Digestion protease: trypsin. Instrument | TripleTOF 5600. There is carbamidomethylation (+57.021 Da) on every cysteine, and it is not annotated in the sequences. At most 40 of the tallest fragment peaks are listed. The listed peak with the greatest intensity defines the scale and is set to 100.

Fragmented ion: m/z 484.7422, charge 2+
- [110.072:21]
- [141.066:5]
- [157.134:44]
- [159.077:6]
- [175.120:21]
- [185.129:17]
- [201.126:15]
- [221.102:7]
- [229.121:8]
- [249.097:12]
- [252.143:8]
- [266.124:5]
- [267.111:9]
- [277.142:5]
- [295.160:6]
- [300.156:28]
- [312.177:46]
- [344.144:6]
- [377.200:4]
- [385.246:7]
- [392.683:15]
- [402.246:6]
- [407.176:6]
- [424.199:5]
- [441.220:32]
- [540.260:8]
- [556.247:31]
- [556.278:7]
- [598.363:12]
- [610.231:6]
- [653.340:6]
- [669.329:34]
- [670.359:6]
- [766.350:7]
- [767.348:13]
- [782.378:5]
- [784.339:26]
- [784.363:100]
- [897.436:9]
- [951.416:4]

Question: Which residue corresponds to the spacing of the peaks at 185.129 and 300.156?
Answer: Between the peaks lies a gap of 115.027, matching aspartate (D), for which the residue mass is 115.027.

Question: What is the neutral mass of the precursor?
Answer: Result 967.470 Da; calc: (m/z − 1.00728) × 2.

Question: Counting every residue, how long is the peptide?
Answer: A total of 8 residues.

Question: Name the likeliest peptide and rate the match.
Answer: {"ALDLDEHR": 0.99}

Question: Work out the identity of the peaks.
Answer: 110.072 immonium H | 157.134 a2 | 175.120 y1 | 185.129 b2 | 201.126 int LD-CO | 229.121 int LD | 249.097 int EH-H2O | 267.111 int EH | 300.156 b3 | 312.177 y2 | 344.144 int DLD | 392.683 y6++ | 424.199 y3-NH3 | 441.220 y3 | 556.247 y4 | 669.329 y5 | 766.350 y6-H2O | 784.363 y6 | 897.436 y7

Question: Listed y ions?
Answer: y1, y2, y3, y4, y5, y6 and y7.